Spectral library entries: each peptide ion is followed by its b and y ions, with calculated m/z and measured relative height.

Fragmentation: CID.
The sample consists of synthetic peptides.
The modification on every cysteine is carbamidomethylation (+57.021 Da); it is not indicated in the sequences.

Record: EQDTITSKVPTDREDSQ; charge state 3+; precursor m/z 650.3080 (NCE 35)
(234.108 2) = y2
(258.108 3) = b2
(317.643 10) = y5(2+)
(452.225 8) = b8(2+)
(474.183 78) = b4
(478.178 5) = y4
(501.759 33) = b9(2+)
(523.741 9) = y9(2+)
(550.285 2) = b10(2+)
(587.267 21) = b5
(600.809 3) = b11(2+)
(631.305 22) = y11(2+)
(634.279 9) = y5
(681.828 90) = y12(2+)
(688.315 4) = b6
(736.373 3) = b13(2+)
(738.370 28) = y13(2+)
(749.306 5) = y6
(775.347 3) = b7
(788.894 7) = y14(2+)
(800.894 2) = b14(2+)
(846.408 25) = y15(2+)
(850.354 17) = y7
(858.408 10) = b15(2+)
(901.924 19) = b16(2+)
(903.442 19) = b8
(910.437 1) = y16(2+)
(947.406 100) = y8
(1002.510 20) = b9
(1046.475 2) = y9

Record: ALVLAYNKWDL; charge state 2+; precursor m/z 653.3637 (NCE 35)
(247.129 15) = y2
(284.197 14) = b3
(397.281 12) = b4
(433.208 5) = y3
(455.227 1) = y7(2+)
(468.318 25) = b5
(511.769 3) = y8(2+)
(530.303 11) = b9(2+)
(561.303 14) = y4
(587.816 100) = b10(2+)
(617.845 9) = y10(2+)
(631.381 24) = b6
(675.346 16) = y5
(745.424 6) = b7
(838.409 45) = y6
(873.519 19) = b8
(909.446 29) = y7
(1022.531 20) = y8
(1059.599 47) = b9
(1121.599 5) = y9
(1174.625 21) = b10

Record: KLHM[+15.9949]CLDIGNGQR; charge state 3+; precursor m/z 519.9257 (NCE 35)
(175.119 4) = y1
(242.186 3) = b2
(303.178 2) = y2
(322.677 4) = y6(2+)
(343.659 3) = b5(2+)
(360.199 10) = y3
(379.245 6) = b3
(380.191 2) = y7(2+)
(400.201 22) = b6(2+)
(436.733 2) = y8(2+)
(457.715 100) = b7(2+)
(474.242 22) = y4
(514.257 18) = b8(2+)
(526.281 2) = b4
(531.263 72) = y5
(542.768 12) = b9(2+)
(590.266 9) = y10(2+)
(599.789 10) = b10(2+)
(628.300 4) = b11(2+)
(644.347 29) = y6
(658.795 11) = y11(2+)
(686.311 2) = b5
(692.329 2) = b12(2+)
(715.337 14) = y12(2+)
(759.374 18) = y7
(799.395 3) = b6
(914.422 12) = b7

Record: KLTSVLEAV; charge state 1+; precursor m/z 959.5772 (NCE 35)
(343.234 2) = b3
(430.266 1) = b4
(529.334 16) = b5
(530.318 6) = y5
(617.350 2) = y6
(642.419 26) = b6
(718.398 2) = y7
(771.461 64) = b7
(831.482 1) = y8
(842.498 100) = b8

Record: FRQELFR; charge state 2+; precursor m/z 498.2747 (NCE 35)
(175.119 37) = y1
(304.177 27) = b2
(322.187 17) = y2
(337.685 5) = b5(2+)
(424.741 13) = y6(2+)
(432.235 8) = b3
(435.271 71) = y3
(561.278 69) = b4
(564.314 27) = y4
(674.362 73) = b5
(692.373 100) = y5
(821.430 90) = b6

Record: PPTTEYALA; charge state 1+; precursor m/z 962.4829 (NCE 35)
(296.160 4) = b3
(397.208 4) = b4
(526.251 17) = b5
(689.314 20) = b6
(760.351 48) = b7
(768.377 2) = y7
(865.430 5) = y8
(873.435 100) = b8

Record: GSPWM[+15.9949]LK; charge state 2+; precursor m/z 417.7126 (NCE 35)
(145.061 2) = b2
(345.686 100) = y5(2+)
(593.312 1) = y4
(690.364 9) = y5

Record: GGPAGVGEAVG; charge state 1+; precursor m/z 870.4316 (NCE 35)
(439.230 7) = b6
(531.277 2) = y6
(588.299 5) = y7
(625.294 8) = b8
(696.331 27) = b9
(756.389 8) = y9
(795.400 100) = b10

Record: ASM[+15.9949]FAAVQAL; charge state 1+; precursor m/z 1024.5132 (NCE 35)
(501.303 1) = y5
(524.217 3) = b5
(572.340 2) = y6
(595.254 18) = b6
(694.323 58) = b7
(822.381 43) = b8
(866.444 2) = y8
(893.419 100) = b9

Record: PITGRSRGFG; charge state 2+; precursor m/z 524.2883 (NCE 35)
(211.144 46) = b2
(223.108 7) = y2
(312.192 18) = b3
(340.185 7) = y6(2+)
(369.213 18) = b4
(384.727 100) = b7(2+)
(413.238 39) = b8(2+)
(419.220 54) = y8(2+)
(436.230 14) = y4
(475.762 39) = y9(2+)
(486.772 75) = b9(2+)
(612.346 7) = b6
(679.363 4) = y6
(736.385 7) = y7
(768.448 4) = b7
(837.433 25) = y8
(950.517 4) = y9